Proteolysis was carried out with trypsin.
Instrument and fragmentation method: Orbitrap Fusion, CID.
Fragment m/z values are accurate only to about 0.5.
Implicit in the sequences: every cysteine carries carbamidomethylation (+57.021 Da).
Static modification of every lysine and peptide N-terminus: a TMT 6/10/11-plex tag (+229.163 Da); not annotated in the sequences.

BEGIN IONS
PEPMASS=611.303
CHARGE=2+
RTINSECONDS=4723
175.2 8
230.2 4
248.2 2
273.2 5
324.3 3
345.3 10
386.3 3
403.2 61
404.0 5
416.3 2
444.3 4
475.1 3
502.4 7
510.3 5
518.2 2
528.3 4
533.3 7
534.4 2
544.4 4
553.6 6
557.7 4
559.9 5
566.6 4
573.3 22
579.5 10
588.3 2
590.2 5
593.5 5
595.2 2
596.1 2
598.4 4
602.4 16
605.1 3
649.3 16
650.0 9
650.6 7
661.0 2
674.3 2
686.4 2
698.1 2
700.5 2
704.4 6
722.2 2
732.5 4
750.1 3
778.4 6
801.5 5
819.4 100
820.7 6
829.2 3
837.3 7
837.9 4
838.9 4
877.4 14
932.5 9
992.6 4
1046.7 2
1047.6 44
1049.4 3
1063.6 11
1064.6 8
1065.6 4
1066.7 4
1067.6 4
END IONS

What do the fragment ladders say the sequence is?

The neutral mass is 1220.591 Da for the 2+ precursor at m/z 611.303.

The y ions, taken from the C-terminus, build up from water plus a proton (19.018):
y1 175.2: +156.2 = R
y3 403.2: +228.0 = maybe D + L/I, or E + V, or M + P, or N + N; order not shown
y4 518.2: +115.0 = D
y5 649.3: +131.1 = M
y6 778.4: +129.1 = E
y7 877.4: +99.0 = V
Gap between the last y ion and the whole peptide (MH+): 344.2 = D with the terminal +229.16

For the b series, read from the N-terminus and start from a proton (1.007):
b1 345.3: +344.3 = D with the terminal +229.16
b2 444.3: +99.0 = V
b3 573.3: +129.0 = E
b4 704.4: +131.1 = M
b5 819.4: +115.0 = D
b6 932.5: +113.1 = L/I
b7 1047.6: +115.1 = D
What remains between the final b ion and the whole peptide (MH+, less water)? 156.0 = R

So the match is DVEMDLDR, and its mass works out to 1220.591 Da. The mass differences alone cannot distinguish L from I.

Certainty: 99%
Fragment annotation:
mz,ion
175.2,y1
273.2,y2-NH3
345.3,b1
386.3,y3-NH3
403.2,y3
416.3,a2
444.3,b2
518.2,y4
573.3,b3
602.4,parent-H2O++
649.3,y5
686.4,b4-H2O
704.4,b4
778.4,y6
819.4,b5
877.4,y7
932.5,b6
1047.6,b7